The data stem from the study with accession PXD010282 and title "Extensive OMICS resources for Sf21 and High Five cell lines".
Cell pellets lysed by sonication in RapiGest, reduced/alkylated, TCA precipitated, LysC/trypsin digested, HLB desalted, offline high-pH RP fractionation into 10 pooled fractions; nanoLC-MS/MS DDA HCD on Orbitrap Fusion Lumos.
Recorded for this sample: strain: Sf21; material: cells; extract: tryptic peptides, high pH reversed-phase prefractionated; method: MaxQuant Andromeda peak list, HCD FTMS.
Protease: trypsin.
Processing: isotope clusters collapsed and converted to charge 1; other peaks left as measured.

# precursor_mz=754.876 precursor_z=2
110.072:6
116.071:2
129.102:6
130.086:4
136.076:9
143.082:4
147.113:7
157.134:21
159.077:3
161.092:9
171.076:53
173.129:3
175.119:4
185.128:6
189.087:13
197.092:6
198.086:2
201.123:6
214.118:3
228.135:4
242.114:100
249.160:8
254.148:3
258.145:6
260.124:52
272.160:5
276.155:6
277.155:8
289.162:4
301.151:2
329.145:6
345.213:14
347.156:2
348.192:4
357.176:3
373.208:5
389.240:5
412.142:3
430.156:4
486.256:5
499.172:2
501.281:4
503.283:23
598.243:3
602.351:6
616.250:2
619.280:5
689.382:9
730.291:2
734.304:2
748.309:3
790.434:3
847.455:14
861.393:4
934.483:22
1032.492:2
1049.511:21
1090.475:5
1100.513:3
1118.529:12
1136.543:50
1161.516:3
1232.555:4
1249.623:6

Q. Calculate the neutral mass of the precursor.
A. The neutral mass is 1507.737 Da, from (m/z − 1.00728) × 2.

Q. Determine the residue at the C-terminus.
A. Lysine (K).

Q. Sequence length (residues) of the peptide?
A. The peptide has 15 residues.

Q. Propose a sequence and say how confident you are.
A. STAISN(deam)SGTSVNLEK
Probability: 99%

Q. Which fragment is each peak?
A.
129.102 y1-H2O
130.086 y1-NH3
147.113 y1
157.134 int AI-CO
159.077 int GT
161.092 a2
171.076 b2-H2O
173.129 int IS-CO
185.128 int AI
189.087 b2
201.123 int IS
214.118 int VN
228.135 int NL
242.114 b3-H2O
254.148 int AIS-H2O
258.145 y2-H2O
260.124 b3
272.160 int AIS
276.155 y2
301.151 int SVN
345.213 a4
357.176 int NLE
373.208 b4
389.240 y3
486.256 y4-NH3
503.283 y4
602.351 y5
689.382 y6
790.434 y7
847.455 y8
934.483 y9
1032.492 y10-NH3
1049.511 y10
1118.529 y11-H2O
1136.543 y11
1249.623 y12

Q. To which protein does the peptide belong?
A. Abasic site processing protein HMCES (SFRICE_000624, A0A2H1WI39, Spodoptera frugiperda), residues 589 to 603.

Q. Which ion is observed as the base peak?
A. Peak at m/z 242.114, assigned b3-H2O: the first 3 residues (STA), charge 1+ after loss of water.

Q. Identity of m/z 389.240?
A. m/z 389.240, ion y3, the last 3 residues (LEK), charge 1+.